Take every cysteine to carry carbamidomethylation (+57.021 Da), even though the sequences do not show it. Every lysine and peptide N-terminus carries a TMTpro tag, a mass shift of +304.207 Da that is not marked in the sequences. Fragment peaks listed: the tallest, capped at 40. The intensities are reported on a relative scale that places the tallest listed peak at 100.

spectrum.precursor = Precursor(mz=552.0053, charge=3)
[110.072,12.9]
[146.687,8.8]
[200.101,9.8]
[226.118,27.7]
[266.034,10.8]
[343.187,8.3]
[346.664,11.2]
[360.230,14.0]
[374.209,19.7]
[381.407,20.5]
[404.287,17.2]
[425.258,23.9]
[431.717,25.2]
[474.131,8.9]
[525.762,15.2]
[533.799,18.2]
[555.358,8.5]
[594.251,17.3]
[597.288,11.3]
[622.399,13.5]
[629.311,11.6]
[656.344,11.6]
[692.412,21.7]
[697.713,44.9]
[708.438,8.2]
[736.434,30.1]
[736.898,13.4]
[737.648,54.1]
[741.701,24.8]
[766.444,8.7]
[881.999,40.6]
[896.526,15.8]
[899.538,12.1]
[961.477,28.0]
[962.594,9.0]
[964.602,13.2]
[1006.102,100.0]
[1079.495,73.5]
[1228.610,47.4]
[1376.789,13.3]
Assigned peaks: 692.412 y5; 404.287 b1; 622.399 b3; 736.434 b4; 962.594 b6; 708.438 a4
Candidate: VFANILLYIQR
Conf.: 90%
Modified residues: only the fixed ones; Elemental formula: C73[13C]7H129N17[15N]2O18; Monoisotopic mass: 1652.9939 Da; Mass error: +0.1 ppm; Backbone bonds with an ion: 4 of 10; Source protein: Eukaryotic translation initiation factor 3 subunit L (EIF3L, Q9Y262); Residues: 335-345; Precursor neutral mass: 1652.994 Da

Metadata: The sample under study is from Homo sapiens. Experimental condition: run type: fraction series; material: spinal cord tissue; extract: high-pH reversed-phase peptide fraction; fraction: 62. Proteolysis: trypsin. The spectra come from Orbitrap Astral, and fragmentation was by HCD.